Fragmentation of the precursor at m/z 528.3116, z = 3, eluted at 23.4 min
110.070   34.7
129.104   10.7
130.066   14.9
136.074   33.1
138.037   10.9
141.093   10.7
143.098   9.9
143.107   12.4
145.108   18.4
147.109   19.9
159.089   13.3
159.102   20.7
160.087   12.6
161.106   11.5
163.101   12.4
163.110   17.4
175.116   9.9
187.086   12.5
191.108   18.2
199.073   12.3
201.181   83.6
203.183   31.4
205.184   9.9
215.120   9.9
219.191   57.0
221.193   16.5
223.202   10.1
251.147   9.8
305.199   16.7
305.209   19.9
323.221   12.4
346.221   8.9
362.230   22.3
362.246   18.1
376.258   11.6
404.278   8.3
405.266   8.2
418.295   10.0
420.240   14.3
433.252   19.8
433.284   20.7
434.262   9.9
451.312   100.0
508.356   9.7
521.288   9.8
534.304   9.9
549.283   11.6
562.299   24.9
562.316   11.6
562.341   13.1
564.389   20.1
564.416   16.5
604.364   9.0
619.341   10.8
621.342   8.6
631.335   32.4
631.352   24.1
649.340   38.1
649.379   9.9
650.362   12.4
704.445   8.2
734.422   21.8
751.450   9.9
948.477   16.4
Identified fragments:
451.312  y1
649.340  b4
631.335  b4-H2O
362.230  b1
564.389  y2
305.209  whole tag
948.477  b7
562.316  b3
534.304  a3
621.342  a4
405.266  a2
Hits:
#1 (itraq8)-GAESIADALK(itraq8)	0.98
Molecular formula: C55[13C]14H119N17[15N]2O22; Neutral mass: 1581.913 Da

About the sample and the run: The analysed material came from Arachis hypogaea. Sample conditions: run type: fraction series; material: shell; extract: high-pH reversed-phase peptide fraction; itraq channels: mixed treatment conditions. Cleavage enzyme: trypsin. MS instrument: TripleTOF 5600.